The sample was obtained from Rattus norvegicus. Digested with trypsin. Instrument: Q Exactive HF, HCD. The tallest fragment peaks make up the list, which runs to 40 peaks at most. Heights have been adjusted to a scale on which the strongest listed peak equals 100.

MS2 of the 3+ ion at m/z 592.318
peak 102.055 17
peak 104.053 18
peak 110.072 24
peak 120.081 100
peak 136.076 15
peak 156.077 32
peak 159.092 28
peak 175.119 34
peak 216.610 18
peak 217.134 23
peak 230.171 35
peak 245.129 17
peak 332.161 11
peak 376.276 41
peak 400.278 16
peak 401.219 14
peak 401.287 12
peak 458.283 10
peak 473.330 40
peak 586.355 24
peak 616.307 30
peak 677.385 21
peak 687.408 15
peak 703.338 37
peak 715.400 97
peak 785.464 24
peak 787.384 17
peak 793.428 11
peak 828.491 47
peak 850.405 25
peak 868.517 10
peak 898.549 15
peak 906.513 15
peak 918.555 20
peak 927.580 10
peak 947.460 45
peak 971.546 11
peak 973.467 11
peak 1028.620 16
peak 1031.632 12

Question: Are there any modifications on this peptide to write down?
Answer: Yes, the peptide is modified: a TMT 6/10/11-plex tag on the N-terminus.

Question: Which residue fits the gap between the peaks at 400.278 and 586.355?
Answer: Between the peaks lies a gap of 186.077, matching tryptophan (W), for which the residue mass is 186.079.

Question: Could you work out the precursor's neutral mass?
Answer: Take the m/z, subtract 1.00728, multiply what remains by 3, and you get 1773.932 Da.

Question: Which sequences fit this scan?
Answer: (+229.16)-GIWELPFSPENTR, secure

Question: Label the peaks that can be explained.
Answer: imm. E (102.055); imm. F (120.081); imm. W (159.092); y1 (175.119); int(PF-CO) (217.134); intact tag (230.171); int(PF) (245.129); int(PFS) (332.161); b2 (400.278); b3 (586.355); y5 (616.307); a4 (687.408); y6 (703.338); b4 (715.400); b5 (828.491); y7 (850.405); y8 (947.460)

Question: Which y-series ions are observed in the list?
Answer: y1, y5, y6, y7 and y8.